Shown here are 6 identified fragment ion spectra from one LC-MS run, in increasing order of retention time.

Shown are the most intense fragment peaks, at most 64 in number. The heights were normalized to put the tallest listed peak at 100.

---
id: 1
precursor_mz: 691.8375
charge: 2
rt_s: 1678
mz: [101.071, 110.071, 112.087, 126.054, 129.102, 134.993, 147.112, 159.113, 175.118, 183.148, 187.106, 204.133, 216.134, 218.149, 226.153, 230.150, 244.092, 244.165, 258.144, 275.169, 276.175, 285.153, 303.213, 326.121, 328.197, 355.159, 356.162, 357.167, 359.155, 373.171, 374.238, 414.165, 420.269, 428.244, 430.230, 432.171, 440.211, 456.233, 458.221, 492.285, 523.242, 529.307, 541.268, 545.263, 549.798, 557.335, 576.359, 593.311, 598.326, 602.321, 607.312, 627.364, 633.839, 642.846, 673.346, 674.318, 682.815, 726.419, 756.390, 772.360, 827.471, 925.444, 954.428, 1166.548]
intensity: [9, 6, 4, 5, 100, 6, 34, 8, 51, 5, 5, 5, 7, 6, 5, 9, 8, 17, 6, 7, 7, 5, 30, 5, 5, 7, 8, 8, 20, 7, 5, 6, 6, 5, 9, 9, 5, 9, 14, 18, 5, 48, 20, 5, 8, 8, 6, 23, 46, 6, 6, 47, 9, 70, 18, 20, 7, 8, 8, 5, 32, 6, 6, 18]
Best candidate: VSDGVTKS[Phospho]PEKR (confidence 0.99)
Fragment assignments: 642.85 -> precursor-H3PO4 2+ | 175.12 -> y(1) | 529.31 -> y(4) | 598.33 -> y(5)-H3PO4 | 827.47 -> y(7)-H3PO4 | 303.21 -> y(2) | 593.31 -> y(11)-H3PO4 2+ | 359.16 -> b(4) | 541.27 -> y(9) 2+ | 492.29 -> y(9)-H3PO4 2+ | 458.22 -> b(5) | 430.23 -> a(5) | 230.15 -> int TK | 159.11 -> a(2) | 549.80 -> y(10)-H3PO4 2+ | 756.39 -> b(8)-H3PO4 | 726.42 -> y(6)-H3PO4 | 373.17 -> int DGVT | 925.44 -> y(7) | 258.14 -> int EK | 187.11 -> b(2) | 440.21 -> b(5)-H2O | 112.09 -> imm(R-NH3)

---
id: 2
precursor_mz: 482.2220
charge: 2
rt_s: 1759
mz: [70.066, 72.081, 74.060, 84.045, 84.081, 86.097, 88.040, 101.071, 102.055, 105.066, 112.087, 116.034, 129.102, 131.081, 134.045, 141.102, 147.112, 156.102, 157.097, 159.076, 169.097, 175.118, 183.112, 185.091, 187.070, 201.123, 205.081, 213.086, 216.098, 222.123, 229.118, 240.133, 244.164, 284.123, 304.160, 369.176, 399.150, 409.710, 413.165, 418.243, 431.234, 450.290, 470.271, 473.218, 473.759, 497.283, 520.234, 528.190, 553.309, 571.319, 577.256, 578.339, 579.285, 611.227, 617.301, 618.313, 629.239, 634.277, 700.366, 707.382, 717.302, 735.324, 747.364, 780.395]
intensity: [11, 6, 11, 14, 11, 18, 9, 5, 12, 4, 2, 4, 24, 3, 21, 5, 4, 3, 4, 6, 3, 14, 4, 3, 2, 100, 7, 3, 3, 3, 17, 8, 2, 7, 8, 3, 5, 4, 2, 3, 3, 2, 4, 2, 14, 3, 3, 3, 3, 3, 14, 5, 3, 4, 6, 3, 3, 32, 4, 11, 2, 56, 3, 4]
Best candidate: DITGGSEER (confidence 0.99)
Fragment assignments: 201.12 -> a(2) | 735.32 -> y(7) | 634.28 -> y(6) | 86.10 -> imm(L/I) | 229.12 -> b(2) | 84.05 -> imm(E-H2O) | 577.26 -> y(5) | 175.12 -> y(1) | 102.06 -> imm(E) | 74.06 -> imm(T) | 88.04 -> a(1) | 304.16 -> y(2) | 159.08 -> int TG | 369.18 -> b(4)-H2O | 131.08 -> int TG-CO | 520.23 -> y(4) | 216.10 -> int TGG | 473.22 -> precursor-H2O 2+ | 112.09 -> imm(R-NH3)
Likely also present: DPADETEAD (2+), giving 134.05 -> y(1) | 205.08 -> y(2) | 213.09 -> b(2) | 284.12 -> b(3) | 399.15 -> b(4) | 528.19 -> b(5) | 629.24 -> b(6)

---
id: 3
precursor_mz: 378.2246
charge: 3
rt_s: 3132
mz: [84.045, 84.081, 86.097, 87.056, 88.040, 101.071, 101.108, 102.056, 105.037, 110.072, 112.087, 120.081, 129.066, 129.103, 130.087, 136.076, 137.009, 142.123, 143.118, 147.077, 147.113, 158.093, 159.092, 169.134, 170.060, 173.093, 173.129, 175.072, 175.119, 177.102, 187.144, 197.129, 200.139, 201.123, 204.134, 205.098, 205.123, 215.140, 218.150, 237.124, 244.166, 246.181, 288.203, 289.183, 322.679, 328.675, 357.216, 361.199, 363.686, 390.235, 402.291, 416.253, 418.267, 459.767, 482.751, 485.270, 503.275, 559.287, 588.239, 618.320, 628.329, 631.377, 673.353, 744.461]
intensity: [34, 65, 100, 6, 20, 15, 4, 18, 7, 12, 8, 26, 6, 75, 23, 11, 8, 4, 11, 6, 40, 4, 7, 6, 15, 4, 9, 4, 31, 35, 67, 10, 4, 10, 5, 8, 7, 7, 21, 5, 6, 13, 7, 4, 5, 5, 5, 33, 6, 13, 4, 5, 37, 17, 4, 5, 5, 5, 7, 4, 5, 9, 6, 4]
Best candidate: TISSLKQEVK (confidence 0.99)
Fragment assignments: 86.10 -> imm(L/I) | 129.10 -> y(1)-H2O | 187.14 -> a(2) | 84.08 -> imm(K-NH3) | 147.11 -> y(1) | 84.05 -> imm(E-H2O) | 130.09 -> y(1)-NH3 | 102.06 -> imm(E) | 459.77 -> y(8) 2+ | 101.07 -> imm(Q) | 246.18 -> y(2) | 197.13 -> b(2)-H2O | 631.38 -> y(5) | 215.14 -> b(2) | 485.27 -> y(4)-H2O | 416.25 -> y(7) 2+ | 357.22 -> y(3)-H2O | 744.46 -> y(6) | 101.11 -> imm(K)

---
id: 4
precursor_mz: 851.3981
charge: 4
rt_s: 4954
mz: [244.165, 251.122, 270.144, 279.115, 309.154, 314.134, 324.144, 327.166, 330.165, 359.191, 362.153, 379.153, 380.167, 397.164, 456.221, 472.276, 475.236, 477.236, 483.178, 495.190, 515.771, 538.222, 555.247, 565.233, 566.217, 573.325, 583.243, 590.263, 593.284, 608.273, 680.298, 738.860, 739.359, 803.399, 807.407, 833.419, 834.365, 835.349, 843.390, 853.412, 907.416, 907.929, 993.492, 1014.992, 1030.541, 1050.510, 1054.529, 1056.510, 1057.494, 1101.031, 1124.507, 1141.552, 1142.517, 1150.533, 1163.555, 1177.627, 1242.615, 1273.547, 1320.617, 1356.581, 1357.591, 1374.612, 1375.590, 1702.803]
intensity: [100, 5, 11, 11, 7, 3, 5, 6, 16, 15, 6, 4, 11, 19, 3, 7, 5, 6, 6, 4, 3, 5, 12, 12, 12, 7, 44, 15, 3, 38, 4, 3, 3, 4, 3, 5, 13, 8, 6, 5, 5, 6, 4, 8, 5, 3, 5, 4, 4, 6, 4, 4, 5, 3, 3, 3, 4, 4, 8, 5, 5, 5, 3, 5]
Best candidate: TNSDSALHQSTMTPTQPESFTSGSQDVHQKR (confidence 0.90)
Fragment assignments: 1014.99 -> y(18) 2+ | 843.39 -> y(15)-NH3 2+ | 907.42 -> y(16)-NH3 2+ | 1702.80 -> y(15) | 1374.61 -> b(13) | 1357.59 -> b(13)-NH3 | 1054.53 -> y(9) | 1356.58 -> b(13)-H2O | 1142.52 -> b(11) | 1141.55 -> y(10) | 1242.62 -> y(11) | 1273.55 -> b(12) | 1056.51 -> y(19)-H2O 2+ | 803.40 -> y(14) 2+ | 1124.51 -> b(11)-H2O | 739.36 -> y(13) 2+ iso1 | 738.86 -> y(13) 2+

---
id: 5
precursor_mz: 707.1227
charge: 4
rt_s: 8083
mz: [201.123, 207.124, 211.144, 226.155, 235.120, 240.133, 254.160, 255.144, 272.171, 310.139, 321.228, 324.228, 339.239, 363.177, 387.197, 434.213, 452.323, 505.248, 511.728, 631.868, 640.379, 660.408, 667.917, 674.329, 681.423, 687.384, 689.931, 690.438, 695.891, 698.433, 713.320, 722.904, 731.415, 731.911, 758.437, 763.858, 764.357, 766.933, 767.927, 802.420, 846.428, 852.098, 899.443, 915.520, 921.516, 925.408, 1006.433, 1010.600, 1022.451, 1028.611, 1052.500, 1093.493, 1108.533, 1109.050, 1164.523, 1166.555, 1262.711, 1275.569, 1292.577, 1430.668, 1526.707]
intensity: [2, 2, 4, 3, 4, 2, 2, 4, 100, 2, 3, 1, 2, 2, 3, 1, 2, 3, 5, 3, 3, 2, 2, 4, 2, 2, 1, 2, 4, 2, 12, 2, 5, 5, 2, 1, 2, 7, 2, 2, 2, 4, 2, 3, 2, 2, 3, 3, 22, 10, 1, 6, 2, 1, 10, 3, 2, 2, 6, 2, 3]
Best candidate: KPLLQSFTLPHQAAPPDTGPGERDPR (confidence 0.90)
Fragment assignments: 272.17 -> y(2) | 1028.61 -> b(9) | 766.93 -> b(14) 2+ | 731.91 -> b(13) 2+ iso1 | 731.42 -> b(13) 2+ | 255.14 -> y(2)-NH3 | 695.89 -> b(12) 2+ | 674.33 -> y(13)-NH3 2+ | 852.10 -> b(24) 3+ | 235.12 -> int PH | 211.14 -> int PL | 505.25 -> int PHQAA | 631.87 -> b(11) 2+ | 226.16 -> b(2) | 321.23 -> b(3)-H2O | 387.20 -> y(3) | 915.52 -> b(8) | 1010.60 -> b(9)-H2O | 363.18 -> int PHQ | 339.24 -> b(3) | 207.12 -> int PH-CO | 240.13 -> int AAP | 310.14 -> int PPD | 254.16 -> y(2)-H2O | 452.32 -> b(4) | 899.44 -> y(17) 2+ | 1262.71 -> b(11) | 687.38 -> b(12)-NH3 2+ | 722.90 -> b(13)-NH3 2+ | 434.21 -> int PHQA | 324.23 -> int PLL

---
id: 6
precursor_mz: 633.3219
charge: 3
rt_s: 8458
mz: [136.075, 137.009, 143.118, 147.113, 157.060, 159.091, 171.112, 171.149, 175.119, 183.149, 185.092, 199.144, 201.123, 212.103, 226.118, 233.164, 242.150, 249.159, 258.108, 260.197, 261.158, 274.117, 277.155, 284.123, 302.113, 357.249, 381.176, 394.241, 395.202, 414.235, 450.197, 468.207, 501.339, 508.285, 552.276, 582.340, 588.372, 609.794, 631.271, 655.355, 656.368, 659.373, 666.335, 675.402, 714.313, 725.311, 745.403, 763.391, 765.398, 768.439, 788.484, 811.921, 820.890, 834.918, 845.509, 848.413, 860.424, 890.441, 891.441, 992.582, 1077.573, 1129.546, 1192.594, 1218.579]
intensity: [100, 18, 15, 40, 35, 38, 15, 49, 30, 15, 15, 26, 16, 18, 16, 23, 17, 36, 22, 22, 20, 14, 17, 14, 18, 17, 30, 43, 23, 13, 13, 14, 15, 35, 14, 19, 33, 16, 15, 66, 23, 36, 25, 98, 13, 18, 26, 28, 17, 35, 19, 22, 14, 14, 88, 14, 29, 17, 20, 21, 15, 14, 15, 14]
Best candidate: SSTPPGESYFGLSSLQLK (confidence 0.99)
Fragment assignments: 136.08 -> imm(Y) | 675.40 -> y(6) | 845.51 -> y(8) | 147.11 -> y(1) | 157.06 -> b(2)-H2O | 588.37 -> y(5) | 381.18 -> int PPGE | 763.39 -> y(14) 2+ | 258.11 -> b(3)-H2O | 811.92 -> y(15) 2+ | 260.20 -> y(2) | 992.58 -> y(9) | 788.48 -> y(7) | 725.31 -> b(8)-H2O | 501.34 -> y(4) | 631.27 -> int PPGESY | 468.21 -> int PPGES | 284.12 -> int PGE
Likely also present: LKTKPADDEMLFIYGR (3+), giving 175.12 -> y(1) | 395.20 -> y(3) | 508.29 -> y(4) | 655.36 -> y(5) | 768.44 -> y(6) | 1129.55 -> b(10)

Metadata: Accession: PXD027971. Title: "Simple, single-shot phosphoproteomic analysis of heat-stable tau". The study covers Macaca mulatta and Rattus norvegicus. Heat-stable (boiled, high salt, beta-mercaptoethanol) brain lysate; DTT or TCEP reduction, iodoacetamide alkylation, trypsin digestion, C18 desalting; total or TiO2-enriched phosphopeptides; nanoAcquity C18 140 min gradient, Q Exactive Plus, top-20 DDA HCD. The sample: material: dorsolateral prefrontal cortex; time: 25.3 years of age; age group: aged; extract: heat-stable fraction, total lysate (unenriched). Cleavage enzyme: trypsin.